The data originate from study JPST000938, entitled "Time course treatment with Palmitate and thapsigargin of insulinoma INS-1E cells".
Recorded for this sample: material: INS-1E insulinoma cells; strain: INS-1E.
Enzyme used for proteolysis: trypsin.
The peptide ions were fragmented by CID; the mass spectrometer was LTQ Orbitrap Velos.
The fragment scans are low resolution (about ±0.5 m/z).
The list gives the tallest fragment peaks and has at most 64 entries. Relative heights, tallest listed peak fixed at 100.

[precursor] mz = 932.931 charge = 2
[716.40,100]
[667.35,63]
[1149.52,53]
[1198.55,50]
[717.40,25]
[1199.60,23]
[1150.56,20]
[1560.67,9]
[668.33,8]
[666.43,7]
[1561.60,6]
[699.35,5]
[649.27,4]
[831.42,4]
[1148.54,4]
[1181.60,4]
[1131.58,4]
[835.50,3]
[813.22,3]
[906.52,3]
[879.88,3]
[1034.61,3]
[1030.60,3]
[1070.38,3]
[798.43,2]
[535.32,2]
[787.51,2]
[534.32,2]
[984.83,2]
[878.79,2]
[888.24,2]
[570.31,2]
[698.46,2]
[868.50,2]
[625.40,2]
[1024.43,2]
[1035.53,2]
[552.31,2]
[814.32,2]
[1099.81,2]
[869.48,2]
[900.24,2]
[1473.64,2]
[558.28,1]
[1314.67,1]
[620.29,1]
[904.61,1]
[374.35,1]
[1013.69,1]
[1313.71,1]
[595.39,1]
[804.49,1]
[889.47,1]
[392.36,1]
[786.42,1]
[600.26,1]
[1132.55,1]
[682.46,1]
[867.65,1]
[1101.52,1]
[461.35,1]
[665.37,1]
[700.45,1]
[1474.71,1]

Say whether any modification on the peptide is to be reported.
Yes, as follows: an iTRAQ 8-plex tag on the N-terminus, carbamidomethylation on C2 and carbamidomethylation on C10.

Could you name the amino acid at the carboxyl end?
Arginine, R.

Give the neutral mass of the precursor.
The calculation (m/z − 1.00728) × 2 returns 1863.847 Da.

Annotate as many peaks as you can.
534.32 (b2-H2O); 535.32 (b2-NH3); 649.27 (b3-H2O); 667.35 (b3); 668.33 (b3 13C); 699.35 (y6-NH3); 700.45 (y6-NH3 13C); 716.40 (y6); 717.40 (y6 13C); 831.42 (y7); 835.50 (b5); 906.52 (b6); 1030.60 (y9); 1034.61 (b7); 1035.53 (b7 13C); 1131.58 (b8-H2O); 1149.52 (b8); 1150.56 (b8 13C); 1181.60 (y11-NH3); 1198.55 (y11); 1199.60 (y11 13C)

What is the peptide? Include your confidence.
(itraq8)-SC(cam)DPAAQDPC(cam)GLNR
Confidence: 99%

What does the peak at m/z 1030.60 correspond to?
Assignment for m/z 1030.60: y9, i.e. the last 9 residues (AQDPCGLNR), charge 1+.

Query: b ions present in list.
b3, b5, b6, b7 and b8.